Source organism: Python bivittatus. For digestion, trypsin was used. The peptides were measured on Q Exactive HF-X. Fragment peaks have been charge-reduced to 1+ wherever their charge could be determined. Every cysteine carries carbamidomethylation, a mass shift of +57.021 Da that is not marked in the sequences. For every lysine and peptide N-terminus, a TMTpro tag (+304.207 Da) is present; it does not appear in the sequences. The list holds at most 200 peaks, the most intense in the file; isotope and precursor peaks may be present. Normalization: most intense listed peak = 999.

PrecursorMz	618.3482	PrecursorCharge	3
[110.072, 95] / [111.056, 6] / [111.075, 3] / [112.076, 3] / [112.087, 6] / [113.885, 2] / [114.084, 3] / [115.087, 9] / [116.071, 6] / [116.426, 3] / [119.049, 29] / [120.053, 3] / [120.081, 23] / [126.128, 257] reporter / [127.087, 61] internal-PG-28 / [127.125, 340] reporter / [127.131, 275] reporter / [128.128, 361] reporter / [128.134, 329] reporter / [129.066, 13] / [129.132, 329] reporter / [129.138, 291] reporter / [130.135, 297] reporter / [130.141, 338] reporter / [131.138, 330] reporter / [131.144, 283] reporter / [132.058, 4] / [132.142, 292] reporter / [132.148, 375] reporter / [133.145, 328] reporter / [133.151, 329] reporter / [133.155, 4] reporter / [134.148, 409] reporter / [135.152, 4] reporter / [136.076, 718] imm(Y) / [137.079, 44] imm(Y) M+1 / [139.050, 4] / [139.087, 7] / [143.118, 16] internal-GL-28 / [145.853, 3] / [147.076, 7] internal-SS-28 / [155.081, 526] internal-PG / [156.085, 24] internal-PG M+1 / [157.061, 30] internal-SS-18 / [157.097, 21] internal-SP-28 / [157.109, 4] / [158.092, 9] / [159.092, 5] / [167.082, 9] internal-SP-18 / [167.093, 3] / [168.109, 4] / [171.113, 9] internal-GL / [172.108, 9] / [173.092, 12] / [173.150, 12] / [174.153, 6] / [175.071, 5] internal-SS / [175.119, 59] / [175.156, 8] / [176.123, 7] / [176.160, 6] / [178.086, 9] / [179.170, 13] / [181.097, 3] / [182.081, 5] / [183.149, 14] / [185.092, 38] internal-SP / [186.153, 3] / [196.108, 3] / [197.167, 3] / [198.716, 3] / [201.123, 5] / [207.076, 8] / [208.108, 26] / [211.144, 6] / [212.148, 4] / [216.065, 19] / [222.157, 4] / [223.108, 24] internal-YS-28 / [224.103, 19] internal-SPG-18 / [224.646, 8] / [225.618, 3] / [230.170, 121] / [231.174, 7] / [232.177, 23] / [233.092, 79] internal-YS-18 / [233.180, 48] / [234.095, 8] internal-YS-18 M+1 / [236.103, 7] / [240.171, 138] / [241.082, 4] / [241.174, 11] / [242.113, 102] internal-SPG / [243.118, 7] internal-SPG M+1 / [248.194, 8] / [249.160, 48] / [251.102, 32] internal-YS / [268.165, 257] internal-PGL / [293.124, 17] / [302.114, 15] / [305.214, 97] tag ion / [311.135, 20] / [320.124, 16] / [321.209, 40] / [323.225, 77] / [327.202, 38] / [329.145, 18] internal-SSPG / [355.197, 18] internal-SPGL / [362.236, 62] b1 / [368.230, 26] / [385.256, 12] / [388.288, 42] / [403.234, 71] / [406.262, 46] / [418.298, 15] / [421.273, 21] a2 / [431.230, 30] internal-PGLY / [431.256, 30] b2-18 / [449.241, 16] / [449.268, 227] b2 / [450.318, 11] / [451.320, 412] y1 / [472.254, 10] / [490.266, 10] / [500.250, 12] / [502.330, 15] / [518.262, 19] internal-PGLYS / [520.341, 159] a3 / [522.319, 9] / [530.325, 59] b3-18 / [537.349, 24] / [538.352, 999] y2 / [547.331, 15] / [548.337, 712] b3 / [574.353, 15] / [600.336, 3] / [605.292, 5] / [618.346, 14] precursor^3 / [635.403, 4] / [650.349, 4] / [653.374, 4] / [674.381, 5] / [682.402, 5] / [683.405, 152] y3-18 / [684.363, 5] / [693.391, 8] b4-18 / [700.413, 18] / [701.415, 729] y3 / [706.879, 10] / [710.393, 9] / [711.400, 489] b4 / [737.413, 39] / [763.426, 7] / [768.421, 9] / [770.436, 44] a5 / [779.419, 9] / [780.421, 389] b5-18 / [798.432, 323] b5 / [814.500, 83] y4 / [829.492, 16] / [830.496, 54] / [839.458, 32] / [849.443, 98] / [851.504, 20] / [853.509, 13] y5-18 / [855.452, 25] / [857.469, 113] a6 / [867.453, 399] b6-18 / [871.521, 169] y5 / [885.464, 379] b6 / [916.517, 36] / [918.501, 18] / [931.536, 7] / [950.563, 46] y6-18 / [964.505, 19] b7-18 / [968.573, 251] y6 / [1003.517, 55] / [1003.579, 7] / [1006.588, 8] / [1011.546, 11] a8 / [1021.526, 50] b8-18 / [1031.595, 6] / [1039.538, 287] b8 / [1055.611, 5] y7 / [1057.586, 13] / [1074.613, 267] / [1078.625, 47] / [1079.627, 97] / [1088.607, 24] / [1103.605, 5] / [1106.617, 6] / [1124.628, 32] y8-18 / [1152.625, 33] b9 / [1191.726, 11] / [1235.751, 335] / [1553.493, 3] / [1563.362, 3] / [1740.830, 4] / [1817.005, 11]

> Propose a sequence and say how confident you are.
- GSVYSSPGLYSK, 0.99